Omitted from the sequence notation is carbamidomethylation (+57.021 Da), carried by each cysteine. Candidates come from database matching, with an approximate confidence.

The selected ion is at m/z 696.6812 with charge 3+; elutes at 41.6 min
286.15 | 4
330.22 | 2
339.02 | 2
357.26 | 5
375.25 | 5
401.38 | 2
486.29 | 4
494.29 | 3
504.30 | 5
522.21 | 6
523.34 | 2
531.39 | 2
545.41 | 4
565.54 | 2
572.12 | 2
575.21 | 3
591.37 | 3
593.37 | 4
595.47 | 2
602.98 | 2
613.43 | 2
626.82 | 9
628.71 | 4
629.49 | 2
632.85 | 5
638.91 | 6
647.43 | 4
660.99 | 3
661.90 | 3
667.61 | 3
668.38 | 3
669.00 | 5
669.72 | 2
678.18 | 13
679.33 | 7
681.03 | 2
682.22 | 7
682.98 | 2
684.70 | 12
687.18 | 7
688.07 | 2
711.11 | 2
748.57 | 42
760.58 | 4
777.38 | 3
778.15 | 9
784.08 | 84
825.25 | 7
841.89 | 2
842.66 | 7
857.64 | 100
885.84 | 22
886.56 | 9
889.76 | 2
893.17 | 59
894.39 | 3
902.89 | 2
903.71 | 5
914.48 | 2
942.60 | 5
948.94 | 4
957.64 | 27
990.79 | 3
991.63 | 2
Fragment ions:
ion	m/z
y4+	494.29
y5+	591.37
y9++	545.41
y10++	626.82
y12++	748.57
y13++	784.08
y14++	857.64
y15++	893.17
y16++	957.64
b4+	375.25
b5+	522.21
b6+	593.37
y8-H2O+	942.60
b3-H2O+	286.15
b6-H2O+	575.21
b5+ M+1	523.34
Peptide call: SSEAFADQYEQLKPSFIK
Certainty: confident, 99%
Runners-up: none found
PTMs: none; Calculated monoisotopic mass: 2087.0211 Da; Precursor error: +0.3 ppm; Share of listed intensity explained: 63%; Cleavages seen: 9 of 17; Species: Bacillus subtilis; Observed mass: 2087.022 Da; Order not shown by the fragments: D7-Q8, E10-K13, S15-K18

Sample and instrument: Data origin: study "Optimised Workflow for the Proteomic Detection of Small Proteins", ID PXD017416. The sample material stems from Bacillus subtilis subsp. subtilis str. 168. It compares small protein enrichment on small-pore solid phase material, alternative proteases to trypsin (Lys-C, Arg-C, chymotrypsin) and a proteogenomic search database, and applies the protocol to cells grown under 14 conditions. The sample: strain: 168 trp+; material: cells (intracellular proteins); extract: Lys-C digest; method: LTQ Orbitrap Elite, CID. Proteins were cut into peptides with trypsin. The technique used to fragment the peptides was CID. Expect fragment mass errors of up to 0.5 m/z.